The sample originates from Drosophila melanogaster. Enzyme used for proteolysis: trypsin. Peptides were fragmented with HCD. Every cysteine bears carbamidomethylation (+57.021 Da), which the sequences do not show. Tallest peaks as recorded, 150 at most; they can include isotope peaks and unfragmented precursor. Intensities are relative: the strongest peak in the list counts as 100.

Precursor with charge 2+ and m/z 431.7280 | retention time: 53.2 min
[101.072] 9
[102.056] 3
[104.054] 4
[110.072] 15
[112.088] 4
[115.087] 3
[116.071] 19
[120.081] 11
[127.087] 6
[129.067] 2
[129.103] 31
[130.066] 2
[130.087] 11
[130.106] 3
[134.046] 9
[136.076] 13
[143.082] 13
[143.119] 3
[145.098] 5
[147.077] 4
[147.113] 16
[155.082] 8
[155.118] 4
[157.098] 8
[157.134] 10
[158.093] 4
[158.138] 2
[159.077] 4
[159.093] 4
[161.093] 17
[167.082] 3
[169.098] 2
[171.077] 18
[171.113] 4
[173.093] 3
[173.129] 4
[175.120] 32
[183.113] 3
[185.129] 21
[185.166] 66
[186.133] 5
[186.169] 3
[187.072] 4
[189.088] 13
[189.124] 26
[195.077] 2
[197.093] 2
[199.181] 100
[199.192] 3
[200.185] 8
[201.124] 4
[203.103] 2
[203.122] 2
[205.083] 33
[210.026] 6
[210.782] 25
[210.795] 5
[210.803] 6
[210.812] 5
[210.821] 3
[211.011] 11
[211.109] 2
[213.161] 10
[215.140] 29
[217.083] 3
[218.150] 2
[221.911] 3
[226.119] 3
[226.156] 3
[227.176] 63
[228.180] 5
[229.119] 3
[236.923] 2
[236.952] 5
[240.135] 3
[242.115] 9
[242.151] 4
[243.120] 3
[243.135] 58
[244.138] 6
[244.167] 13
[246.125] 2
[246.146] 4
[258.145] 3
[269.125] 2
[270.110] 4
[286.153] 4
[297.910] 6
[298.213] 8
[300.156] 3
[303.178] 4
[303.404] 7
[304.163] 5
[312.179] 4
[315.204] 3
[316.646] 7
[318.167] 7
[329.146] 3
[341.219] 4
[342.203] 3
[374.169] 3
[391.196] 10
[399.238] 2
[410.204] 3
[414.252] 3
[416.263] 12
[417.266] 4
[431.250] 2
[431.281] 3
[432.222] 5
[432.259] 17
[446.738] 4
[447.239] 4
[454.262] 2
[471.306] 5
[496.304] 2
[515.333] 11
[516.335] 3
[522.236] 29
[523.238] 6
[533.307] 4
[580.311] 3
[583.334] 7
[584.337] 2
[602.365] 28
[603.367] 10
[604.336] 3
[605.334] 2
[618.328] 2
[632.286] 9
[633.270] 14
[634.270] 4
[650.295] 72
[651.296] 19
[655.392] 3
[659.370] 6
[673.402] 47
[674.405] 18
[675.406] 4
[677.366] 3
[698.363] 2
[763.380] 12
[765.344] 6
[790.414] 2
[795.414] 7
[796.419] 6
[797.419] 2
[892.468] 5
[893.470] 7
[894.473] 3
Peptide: VIQMSER (0.99)
Theoretical neutral mass: 861.4378 Da
Explained intensity: 23%
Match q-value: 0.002
From protein: Paramyosin, long form (Prm, P35415)
Location: 72-78
Protein's organism: Drosophila melanogaster
Precursor neutral mass: 861.441 Da
Cleavage: one end was not made by the enzyme
Residues the ladder does not order: none
Annotated peaks:
* 650.295 = y5
* 185.166 = a2
* 175.120 = y1
* 522.236 = y4
* 651.296 = y5+i
* 633.270 = y5-NH3
* 763.380 = y6
* 391.196 = y3
* 213.161 = b2
* 101.072 = immonium Q
* 632.286 = y5-H2O
* 316.646 = y5-H2O²⁺
* 523.238 = y4+i
* 304.163 = y2
* 158.093 = y1-NH3
* 634.270 = y5-NH3+i
* 104.054 = immonium M
* 286.153 = y2-H2O
* 112.088 = immonium R-NH3
* 341.219 = b3
* 186.169 = a2+i
* 102.056 = immonium E
* 374.169 = y3-NH3